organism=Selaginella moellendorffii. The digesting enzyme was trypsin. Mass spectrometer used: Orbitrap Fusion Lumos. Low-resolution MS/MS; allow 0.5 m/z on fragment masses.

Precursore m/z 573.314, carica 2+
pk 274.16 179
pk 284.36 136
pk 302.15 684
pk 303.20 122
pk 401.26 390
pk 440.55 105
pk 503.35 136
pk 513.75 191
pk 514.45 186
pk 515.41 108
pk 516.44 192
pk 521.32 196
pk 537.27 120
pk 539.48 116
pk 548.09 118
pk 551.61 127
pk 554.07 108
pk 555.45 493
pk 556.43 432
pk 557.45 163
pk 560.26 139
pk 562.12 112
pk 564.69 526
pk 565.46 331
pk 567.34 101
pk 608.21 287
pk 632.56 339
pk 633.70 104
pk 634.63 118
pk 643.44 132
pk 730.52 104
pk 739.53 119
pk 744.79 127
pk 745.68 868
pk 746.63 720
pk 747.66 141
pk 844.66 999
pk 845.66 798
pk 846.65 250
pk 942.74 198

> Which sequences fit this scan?
DWVIESVLGK (confidence 0.99)

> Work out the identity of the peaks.
503.35: y5, 632.56: y6, 745.68: y7, 844.66: y8, 302.15: b2, 401.26: b3, 514.45: b4, 643.44: b5, 730.52: b6, 942.74: b8, 284.36: b2-H2O, 274.16: a2, 564.69: prec-H2O 2+, 633.70: y6 13C

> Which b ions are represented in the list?
b2, b3, b4, b5, b6 and b8.